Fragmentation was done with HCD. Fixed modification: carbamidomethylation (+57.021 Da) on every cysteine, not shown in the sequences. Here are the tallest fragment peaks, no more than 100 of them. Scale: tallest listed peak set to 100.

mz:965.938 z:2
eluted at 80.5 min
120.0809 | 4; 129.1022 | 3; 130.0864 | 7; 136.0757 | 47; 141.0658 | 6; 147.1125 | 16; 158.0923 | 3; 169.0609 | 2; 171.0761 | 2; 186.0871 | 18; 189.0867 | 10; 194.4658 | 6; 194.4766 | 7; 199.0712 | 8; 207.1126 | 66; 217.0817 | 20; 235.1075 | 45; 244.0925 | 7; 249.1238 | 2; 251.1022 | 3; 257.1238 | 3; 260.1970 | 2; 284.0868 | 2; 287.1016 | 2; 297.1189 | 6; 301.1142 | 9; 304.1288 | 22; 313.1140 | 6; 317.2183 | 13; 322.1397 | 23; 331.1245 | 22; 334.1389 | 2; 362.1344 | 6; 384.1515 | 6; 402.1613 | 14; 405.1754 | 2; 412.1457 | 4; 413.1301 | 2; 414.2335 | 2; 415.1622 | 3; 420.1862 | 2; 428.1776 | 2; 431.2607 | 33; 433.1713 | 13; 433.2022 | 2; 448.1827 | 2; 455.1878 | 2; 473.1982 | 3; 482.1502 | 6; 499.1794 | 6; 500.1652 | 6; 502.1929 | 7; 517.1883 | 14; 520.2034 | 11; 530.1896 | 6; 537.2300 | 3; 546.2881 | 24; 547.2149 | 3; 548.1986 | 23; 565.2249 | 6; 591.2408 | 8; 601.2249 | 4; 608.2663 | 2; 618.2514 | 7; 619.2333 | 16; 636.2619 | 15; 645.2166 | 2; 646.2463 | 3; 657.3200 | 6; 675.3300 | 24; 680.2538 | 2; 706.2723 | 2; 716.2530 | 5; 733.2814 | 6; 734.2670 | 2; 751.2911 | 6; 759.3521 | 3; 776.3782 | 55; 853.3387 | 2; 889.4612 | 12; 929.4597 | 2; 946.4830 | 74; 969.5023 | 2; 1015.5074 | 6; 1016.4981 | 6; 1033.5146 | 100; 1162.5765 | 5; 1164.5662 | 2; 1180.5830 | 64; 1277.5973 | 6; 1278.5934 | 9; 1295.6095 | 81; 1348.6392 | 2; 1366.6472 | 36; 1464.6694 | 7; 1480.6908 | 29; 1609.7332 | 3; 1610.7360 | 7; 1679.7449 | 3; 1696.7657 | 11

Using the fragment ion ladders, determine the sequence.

The 2+ precursor at m/z 965.938 corresponds to a neutral mass of 1929.861 Da.

Take water plus a proton (19.018) as the start and read the y series from the C-terminus:
y1 147.1125: +128.0947 = K
y2 260.1970: +113.0845 = L/I
y3 317.2183: +57.0213 = G
y4 431.2607: +114.0424 = N
y5 546.2881: +115.0274 = D
y6 675.3300: +129.0419 = E
y7 776.3782: +101.0482 = T
y8 889.4612: +113.0830 = L/I
y9 946.4830: +57.0218 = G
y10 1033.5146: +87.0316 = S
y11 1180.5830: +147.0684 = F
y12 1295.6095: +115.0265 = D
y13 1366.6472: +71.0377 = A
y14 1480.6908: +114.0436 = N
y15 1609.7332: +129.0424 = E
y16 1696.7657: +87.0325 = S
Step from the last y ion to MH+: 234.10 = a gap that fits A + Y, or F + S, or H + P (order open)

b ions: N-terminus first, starting mass one proton (1.007):
b2 235.1075: +234.1002 = a gap that fits A + Y, or F + S, or H + P (order open)
b3 322.1397: +87.0322 = S
b5 565.2249: +243.0852 = a gap that fits D + Q, or E + N, or G + W (order open)
b6 636.2619: +71.0370 = A
b7 751.2911: +115.0292 = D

Reading, N- to C-terminus: <234.1002>SENADFSGLTEDNGLK (unresolved stretches are given as masses). Read L as L or I.

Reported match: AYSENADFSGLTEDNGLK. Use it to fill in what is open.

AY weighs 234.100, for the gap of 234.1002.
Peptide mass: 1929.859 Da (calculated).

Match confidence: 99%
Labelled peaks: y1 +K (147.1125), y2 +L (260.1970), y3 +G (317.2183), y4 +N (431.2607), y5 +D (546.2881), y6 +E (675.3300), y7 +T (776.3782), y8 +L (889.4612), y9 +G (946.4830), y10 +S (1033.5146), y11 +F (1180.5830), y12 +D (1295.6095), y13 +A (1366.6472), y14 +N (1480.6908), y15 +E (1609.7332), y16 +S (1696.7657), b2 +AY (235.1075), b3 +S (322.1397), b5 +EN (565.2249), b6 +A (636.2619), b7 +D (751.2911), y1-H2O (129.1022), y1-NH3 (130.0864), y4-NH3 (414.2335), y6-H2O (657.3200), y7-NH3 (759.3521), y9-NH3 (929.4597), y10-H2O (1015.5074), y10-NH3 (1016.4981), y11-H2O (1162.5765), y12-H2O (1277.5973), y12-NH3 (1278.5934), y13-H2O (1348.6392), y16-NH3 (1679.7449), b3-H2O (304.1288), b4-H2O (433.1713), b5-H2O (547.2149), b5-NH3 (548.1986), b6-H2O (618.2514), b6-NH3 (619.2333), b7-H2O (733.2814), b7-NH3 (734.2670), a2 (207.1126), a5 (537.2300), a6 (608.2663), int. NA-CO (158.0923), int. NA (186.0871), int. SE-CO (189.0867), int. SE-H2O (199.0712), int. SE (217.0817), int. EN (244.0925), int. YS (251.1022), int. NAD (301.1142), int. SEN-H2O (313.1140), int. SEN (331.1245), int. ADF (334.1389), int. SENA (402.1613), int. NADF (448.1827), Imm-F (120.0809), Imm-Y (136.0757)